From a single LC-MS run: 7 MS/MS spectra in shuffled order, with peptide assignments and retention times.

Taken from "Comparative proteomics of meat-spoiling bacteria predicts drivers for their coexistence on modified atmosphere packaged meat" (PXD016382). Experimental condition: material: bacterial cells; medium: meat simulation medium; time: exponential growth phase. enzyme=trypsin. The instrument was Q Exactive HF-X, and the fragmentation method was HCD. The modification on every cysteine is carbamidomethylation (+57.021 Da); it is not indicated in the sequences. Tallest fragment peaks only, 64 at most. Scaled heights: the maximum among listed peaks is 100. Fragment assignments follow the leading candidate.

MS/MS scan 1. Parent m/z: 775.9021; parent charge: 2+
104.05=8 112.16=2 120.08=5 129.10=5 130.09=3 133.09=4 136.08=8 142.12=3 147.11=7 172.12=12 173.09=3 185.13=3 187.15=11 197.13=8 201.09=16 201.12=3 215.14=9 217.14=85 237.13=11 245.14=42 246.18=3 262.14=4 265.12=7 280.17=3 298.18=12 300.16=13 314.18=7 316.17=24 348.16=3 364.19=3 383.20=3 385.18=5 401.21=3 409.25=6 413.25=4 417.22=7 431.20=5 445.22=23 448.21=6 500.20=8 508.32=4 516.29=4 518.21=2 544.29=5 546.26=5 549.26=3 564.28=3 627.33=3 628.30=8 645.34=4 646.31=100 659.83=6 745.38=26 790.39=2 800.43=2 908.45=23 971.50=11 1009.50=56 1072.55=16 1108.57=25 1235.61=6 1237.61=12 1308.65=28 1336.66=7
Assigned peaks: y1-H2O (129.10), y1-NH3 (130.09), immonium Y (136.08), y1 (147.11), a2 (187.15), b2-H2O (197.13), b2 (215.14), y2 (246.18), b3-H2O (298.18), y3 (409.25), y4 (508.32), y11-H2O++ (659.83), y6 (800.43), y8 (971.50), y9 (1072.55), y10 (1235.61), y11 (1336.66)
Proposed sequence: ITTYTGNYEVYVK [secure, 99%]
Probably mixed in: MIAEVTYVPTGEDK (2+, m/z 776.89): b2 (245.14), y2 (262.14), b3 (316.17), b4 (445.22), y4 (448.21), b5 (544.29), y5 (549.26), b6 (645.34), y6 (646.31), y7 (745.38), y8 (908.45), y9 (1009.50), y10 (1108.57), y11 (1237.61), y12 (1308.65)
Elution time: 44.3 minutes

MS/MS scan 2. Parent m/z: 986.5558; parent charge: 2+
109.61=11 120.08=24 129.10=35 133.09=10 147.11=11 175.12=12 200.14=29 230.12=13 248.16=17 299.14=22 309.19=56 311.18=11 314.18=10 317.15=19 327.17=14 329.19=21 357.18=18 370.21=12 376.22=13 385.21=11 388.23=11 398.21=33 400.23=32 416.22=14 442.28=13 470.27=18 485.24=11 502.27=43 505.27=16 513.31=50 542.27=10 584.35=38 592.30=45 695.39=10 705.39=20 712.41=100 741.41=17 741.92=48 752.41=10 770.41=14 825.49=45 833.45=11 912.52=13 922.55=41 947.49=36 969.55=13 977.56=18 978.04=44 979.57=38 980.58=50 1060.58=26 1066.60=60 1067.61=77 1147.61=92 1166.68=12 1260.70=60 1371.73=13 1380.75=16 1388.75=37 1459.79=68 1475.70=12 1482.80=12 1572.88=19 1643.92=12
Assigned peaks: y1-H2O (129.10), y1 (147.11), b2 (200.14), int QT (230.12), y2 (248.16), b3-H2O (311.18), int EAL (314.18), b3 (329.19), y3 (376.22), int EALA (385.21), b4 (400.23), int KEAL (442.28), y4 (505.27), b5 (513.31), b6 (584.35), y5 (592.30), b7-NH3 (695.39), b7 (712.41), b8 (825.49), y7 (833.45), b9 (912.52), y8 (947.49), prec-H2O++ (977.56), prec-NH3++ (978.04), y9 (1060.58), y10 (1147.61), y11 (1260.70), y12-NH3 (1371.73), y12 (1388.75), y13 (1459.79), y14 (1572.88), y15 (1643.92)
Proposed sequence: AKEALAQLSLNQLSEQTK [secure, 99%]
Elution time: 47.1 minutes

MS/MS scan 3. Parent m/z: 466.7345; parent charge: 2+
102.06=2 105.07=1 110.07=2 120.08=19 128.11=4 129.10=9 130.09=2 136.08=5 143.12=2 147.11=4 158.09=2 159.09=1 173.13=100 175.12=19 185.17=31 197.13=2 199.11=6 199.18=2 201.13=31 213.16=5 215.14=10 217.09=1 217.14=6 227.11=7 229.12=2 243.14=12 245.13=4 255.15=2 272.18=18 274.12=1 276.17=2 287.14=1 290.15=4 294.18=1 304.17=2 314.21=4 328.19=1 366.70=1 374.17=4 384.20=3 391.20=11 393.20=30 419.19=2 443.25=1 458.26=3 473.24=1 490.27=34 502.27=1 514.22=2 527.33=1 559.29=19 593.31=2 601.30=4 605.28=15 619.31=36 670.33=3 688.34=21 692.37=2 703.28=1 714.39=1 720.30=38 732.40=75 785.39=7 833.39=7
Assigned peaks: immonium E (102.06), y1-NH3 (158.09), immonium W (159.09), y1 (175.12), a2 (185.17), b2 (213.16), y2 (290.15), b3 (328.19), y3 (419.19), y4 (605.28), y5-NH3 (703.28), y5 (720.30), y6 (833.39)
Proposed sequence: VIDWEDR [secure, 99%]
Probably mixed in: SILEVSER (2+, m/z 466.76): b2 (201.13), y2 (304.17), b3 (314.21), y3 (391.20), b4 (443.25), y4 (490.27), y5 (619.31), y6 (732.40)
Elution time: 38.6 minutes

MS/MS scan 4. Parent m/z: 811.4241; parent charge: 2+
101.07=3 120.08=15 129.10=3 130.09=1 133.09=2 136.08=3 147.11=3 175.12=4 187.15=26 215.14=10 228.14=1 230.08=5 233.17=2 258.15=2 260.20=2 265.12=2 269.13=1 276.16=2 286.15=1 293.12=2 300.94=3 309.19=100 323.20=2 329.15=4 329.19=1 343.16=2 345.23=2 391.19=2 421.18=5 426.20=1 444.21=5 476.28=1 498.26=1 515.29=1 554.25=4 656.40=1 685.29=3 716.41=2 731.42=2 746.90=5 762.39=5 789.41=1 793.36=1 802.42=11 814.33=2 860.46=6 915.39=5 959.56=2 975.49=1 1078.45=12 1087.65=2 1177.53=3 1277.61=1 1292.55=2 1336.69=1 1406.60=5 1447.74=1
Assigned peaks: immonium F (120.08), y1 (175.12), b2-NH3 (269.13), b2 (286.15), y3 (345.23), y7 (731.42), y13++ (746.90), b6 (762.39), prec-H2O++ (802.42), y8 (860.46), y9 (975.49), b11 (1277.61), y12 (1336.69)
Proposed sequence: ERFTLDEGLSEAVR [secure, 99%]
Probably mixed in: TLNDVYTEMYDEK (2+, m/z 810.87): y1 (147.11), b2 (215.14), y2 (276.16), b3 (329.19), y3 (391.19), b4 (444.21), y4 (554.25), y5 (685.29), y6 (814.33), y7 (915.39), y8 (1078.45), y9 (1177.53), y10 (1292.55), y11 (1406.60)
Elution time: 47.2 minutes

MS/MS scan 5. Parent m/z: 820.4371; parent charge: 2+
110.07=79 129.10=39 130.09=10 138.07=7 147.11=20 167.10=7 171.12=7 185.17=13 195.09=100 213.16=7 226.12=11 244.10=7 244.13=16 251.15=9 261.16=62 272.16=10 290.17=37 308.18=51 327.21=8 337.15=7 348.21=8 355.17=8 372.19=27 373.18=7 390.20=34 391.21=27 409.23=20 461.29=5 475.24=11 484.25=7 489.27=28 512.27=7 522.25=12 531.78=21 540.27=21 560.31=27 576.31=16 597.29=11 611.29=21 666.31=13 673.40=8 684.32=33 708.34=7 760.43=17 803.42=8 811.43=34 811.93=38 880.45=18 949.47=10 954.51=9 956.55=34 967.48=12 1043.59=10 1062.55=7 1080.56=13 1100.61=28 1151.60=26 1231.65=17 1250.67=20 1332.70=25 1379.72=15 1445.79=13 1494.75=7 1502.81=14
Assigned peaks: immonium H (110.07), y1-H2O (129.10), y1-NH3 (130.09), y1 (147.11), a2 (167.10), int GL (171.12), b2 (195.09), int EN (244.10), y2-NH3 (244.13), y2 (261.16), int GLT (272.16), b3-H2O (290.17), b3 (308.18), y3-H2O (372.19), y3-NH3 (373.18), y3 (390.20), b4-H2O (391.21), b4 (409.23), b10-H2O++ (475.24), b10++ (484.25), y4 (489.27), a5 (512.27), b5-H2O (522.25), b11-H2O++ (531.78), b5 (540.27), y5 (560.31), b12++ (576.31), b6 (597.29), b7-H2O (666.31), y6 (673.40), b7 (684.32), y7 (760.43), prec-H2O++ (811.43), prec-H2O++ iso1 (811.93), b9 (880.45), b10-H2O (949.47), y9 (956.55), b10 (967.48), y10 (1043.59), b11-H2O (1062.55), b11 (1080.56), y11 (1100.61), b12 (1151.60), y12 (1231.65), b13 (1250.67), y13 (1332.70), b14 (1379.72), y14 (1445.79), y15 (1502.81)
Proposed sequence: HGLTMGSPVSLAVENK [secure, 99%]
Elution time: 44.6 minutes

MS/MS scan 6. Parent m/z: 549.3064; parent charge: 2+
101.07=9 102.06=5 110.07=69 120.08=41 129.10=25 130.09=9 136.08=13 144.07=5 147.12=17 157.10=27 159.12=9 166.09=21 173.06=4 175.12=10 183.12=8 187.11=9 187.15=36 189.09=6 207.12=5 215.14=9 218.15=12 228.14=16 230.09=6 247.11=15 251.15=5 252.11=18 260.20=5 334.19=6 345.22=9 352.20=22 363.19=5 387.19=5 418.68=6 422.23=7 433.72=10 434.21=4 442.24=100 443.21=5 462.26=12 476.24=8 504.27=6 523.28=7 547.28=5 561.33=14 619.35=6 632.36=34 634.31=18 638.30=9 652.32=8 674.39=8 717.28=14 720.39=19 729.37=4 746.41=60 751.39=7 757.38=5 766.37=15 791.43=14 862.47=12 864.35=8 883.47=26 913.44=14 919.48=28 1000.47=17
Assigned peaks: immonium H (110.07), y1 (175.12), a2 (187.15), b2 (215.14), int IH (251.15), int HN (252.11), b3-H2O (334.19), b3 (352.20), y3 (363.19), y8-NH3++ (433.72), y8++ (442.24), y4 (462.26), y5 (561.33), y6 (632.36), y7 (746.41), y8 (883.47)
Proposed sequence: TIHNAVVMGR [secure, 99%]
Probably mixed in: VSFNETSSTK (2+, m/z 550.27): y1 (147.12), b2 (187.11), y5 (523.28), y6 (652.32), y7 (766.37), y8 (913.44), y9 (1000.47)
Elution time: 29.9 minutes

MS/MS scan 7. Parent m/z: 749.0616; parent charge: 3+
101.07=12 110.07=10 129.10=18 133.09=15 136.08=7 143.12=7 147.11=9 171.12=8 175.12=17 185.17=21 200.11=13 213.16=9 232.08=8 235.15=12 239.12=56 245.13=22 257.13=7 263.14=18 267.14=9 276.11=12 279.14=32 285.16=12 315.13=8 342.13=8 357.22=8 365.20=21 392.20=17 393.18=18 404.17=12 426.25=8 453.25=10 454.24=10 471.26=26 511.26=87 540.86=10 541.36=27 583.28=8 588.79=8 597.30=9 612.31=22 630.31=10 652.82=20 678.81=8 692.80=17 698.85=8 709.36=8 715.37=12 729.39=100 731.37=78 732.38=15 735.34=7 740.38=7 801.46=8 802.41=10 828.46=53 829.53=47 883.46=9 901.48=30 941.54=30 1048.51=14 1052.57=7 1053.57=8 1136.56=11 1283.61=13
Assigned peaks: immonium Q (101.07), y1-H2O (129.10), y1 (147.11), int PED (342.13), b3 (357.22), y6++ (365.20), int M(ox)QQ (404.17), int PEDLQ (583.28), b10++ (588.79), b11++ (652.82), b12++ (709.36), b6 (715.37), y6 (729.39), b7 (802.41), y7 (828.46), b8-H2O (883.46), b8 (901.48), y8 (941.54), b9 (1048.51)
Proposed sequence: KLDETQSVM(ox)QQIVPEDLQK [secure, 99%]
Elution time: 42.9 minutes